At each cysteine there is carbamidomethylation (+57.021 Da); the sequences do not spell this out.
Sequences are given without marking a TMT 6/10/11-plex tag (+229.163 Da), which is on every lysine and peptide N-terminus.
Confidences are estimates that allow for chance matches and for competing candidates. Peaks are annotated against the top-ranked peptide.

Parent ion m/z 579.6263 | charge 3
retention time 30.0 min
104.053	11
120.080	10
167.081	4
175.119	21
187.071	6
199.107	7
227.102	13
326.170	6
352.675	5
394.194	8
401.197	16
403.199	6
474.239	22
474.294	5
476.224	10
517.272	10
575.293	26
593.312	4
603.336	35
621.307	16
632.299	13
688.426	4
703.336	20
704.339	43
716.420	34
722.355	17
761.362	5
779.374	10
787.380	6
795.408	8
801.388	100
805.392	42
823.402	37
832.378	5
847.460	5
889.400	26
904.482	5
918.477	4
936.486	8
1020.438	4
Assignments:
mz,ion
175.119,y(1) +R
476.224,y(3) +WD
575.293,y(4) +V
704.339,y(5) +E
352.675,y(5)^2
801.388,y(6) +P
401.197,y(6)^2
474.239,b(2) +DE
621.307,b(3) +F
722.355,b(4) +T
823.402,b(5) +T
936.486,b(6) +L
805.392,b(5)-H2O
918.477,b(6)-H2O
593.312,a(3)
795.408,a(5)
199.107,int. PE-CO
227.102,int. PE
326.170,int. PEV
120.080,immonium F
Top candidate: DEFTTLPEVWDR (0.99)
Elemental formula: C76[13C]4H118N17[15N]O25 | Calculated mass: 1735.8620 Da | Precursor mass error: -2.8 ppm | Matched intensity: 65% | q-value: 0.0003 | Protein match: Uricase (CTHT_0071370, G0SFM4) | Species: Chaetomium thermophilum | Stretches of unproven order: D1-E2, W10-D11
Further peaks fit a co-eluting peptide: IMELMGEADENVR (3+), giving b(2) 474.294, y(4) 517.272, b(3) 603.336, y(5) 632.299, y(6) 703.336, b(4) 716.420, y(7) 832.378, b(5) 847.460, y(8) 889.400, b(6) 904.482, y(9) 1020.438

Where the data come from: Sample species: Thermochaetoides thermophila. Sample conditions: strain: CGMCC 3.17990; material: mycelium; medium: CCM medium; time: 3 days growth; temperature: 30, 50 and 55 °C mixed in one TMT set; fraction: 6. Proteolysis: trypsin. Instrument: Q Exactive Plus, HCD.